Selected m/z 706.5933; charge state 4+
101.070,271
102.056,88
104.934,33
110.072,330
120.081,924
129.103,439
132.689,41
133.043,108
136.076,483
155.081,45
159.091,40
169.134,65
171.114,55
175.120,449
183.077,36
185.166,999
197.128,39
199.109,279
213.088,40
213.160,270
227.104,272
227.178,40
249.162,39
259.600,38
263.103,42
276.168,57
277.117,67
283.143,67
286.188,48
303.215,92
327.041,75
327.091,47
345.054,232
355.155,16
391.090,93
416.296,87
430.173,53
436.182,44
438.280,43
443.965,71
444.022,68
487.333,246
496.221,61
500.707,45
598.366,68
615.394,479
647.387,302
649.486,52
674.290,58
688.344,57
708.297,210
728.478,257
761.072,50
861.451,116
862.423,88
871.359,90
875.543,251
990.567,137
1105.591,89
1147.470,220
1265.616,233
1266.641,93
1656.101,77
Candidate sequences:
  VIPESQEHYFEAQC[+57.0215]DDFLQALKR: very strong
Elemental formula: C125H187N33O40S
Monoisotopic mass: 2822.3334 Da
Precursor error: +3.8 ppm
Bonds covered: 11 of 22
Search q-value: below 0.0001
From protein: Beta sliding clamp (HMPREF9195_00790, A0AA87TFA2)
Position in protein: 247-269
Order not shown by the fragments: V1-I2, P3-Q13
Identified fragments: y1 at 175.12, y2 at 303.22, y3 at 416.30, y4 at 487.33, y5 at 615.39, y6 at 728.48, y7 at 875.54, y7^2+ at 438.28, y8 at 990.57, y9 at 1105.59, y10 at 1265.62, b2 at 213.16, y2-NH3 at 286.19, y5-NH3 at 598.37, y11-H2O^2+ at 688.34, y14-NH3^2+ at 862.42, a2 at 185.17, PE-CO internal at 199.11, PE internal at 227.10, DF internal at 263.10, FE internal at 277.12, C[+57.0215]DD internal at 391.09, EHY internal at 430.17, PESQEH internal at 708.30, imm. Q at 101.07, imm. E at 102.06, imm. H at 110.07, imm. F at 120.08, imm. C(cam) at 133.04, imm. Y at 136.08

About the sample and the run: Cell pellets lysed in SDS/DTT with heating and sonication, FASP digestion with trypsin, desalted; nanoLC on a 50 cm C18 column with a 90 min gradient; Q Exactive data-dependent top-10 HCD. Digestion was done with trypsin. Measurements were performed with Q Exactive as the instrument.